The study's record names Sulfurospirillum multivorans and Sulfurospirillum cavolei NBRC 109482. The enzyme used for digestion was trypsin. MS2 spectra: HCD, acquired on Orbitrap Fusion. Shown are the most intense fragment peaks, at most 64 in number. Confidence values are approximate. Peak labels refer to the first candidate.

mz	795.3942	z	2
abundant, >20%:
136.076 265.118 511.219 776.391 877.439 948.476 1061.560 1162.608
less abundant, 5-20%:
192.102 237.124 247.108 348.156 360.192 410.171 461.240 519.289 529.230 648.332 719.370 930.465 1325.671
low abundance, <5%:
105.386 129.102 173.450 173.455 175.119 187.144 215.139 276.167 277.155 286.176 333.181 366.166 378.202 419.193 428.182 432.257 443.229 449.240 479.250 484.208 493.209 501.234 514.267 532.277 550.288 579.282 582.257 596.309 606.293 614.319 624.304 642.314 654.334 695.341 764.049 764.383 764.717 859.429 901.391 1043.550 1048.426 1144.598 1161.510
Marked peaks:
- 948.476: y_10
- 877.439: y_9
- 776.391: y_8
- 1061.560: y_11
- 136.076: immonium Y
- 265.118: b_2
- 511.219: b_4-H2O
- 1162.608: y_12
- 237.124: a_2
- 247.108: b_2-H2O
- 519.289: y_5
- 348.156: int(TYT-H2O)
- 1325.671: y_13
- 410.171: b_3-H2O
- 529.230: b_4
- 719.370: y_7
- 648.332: y_6
- 930.465: y_10-H2O
- 360.192: y_7++
- 624.304: b_5-H2O
- 175.119: y_1
- 366.166: int(TYT)
- 695.341: b_6-H2O
- 432.257: y_4
- 378.202: int(YTI)
- 276.167: y_2
- 428.182: b_3
- 614.319: a_5
- 1043.550: y_11-H2O
- 187.144: int(TI-CO)
- 1144.598: y_12-H2O
- 501.234: a_4
- 215.139: int(TI)
- 449.240: int(YTIA)
- 286.176: int(TIA)
- 859.429: y_9-H2O
- 654.334: y_13-H2O++
- 479.250: int(TYTI)
- 642.314: b_5
Putative IDs:
1. YTYTIATGAESGVTR (near certain)
Precursor mass error: +0.3 ppm | Matched intensity: 88% | Bond coverage: 12 of 14 | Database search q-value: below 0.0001 | Source protein: TonB-dependent receptor (SMUL_2852, A0AA86APL6) | Neutral mass: 1588.774 Da | Order taken from the database: Y1-T2, G12-V13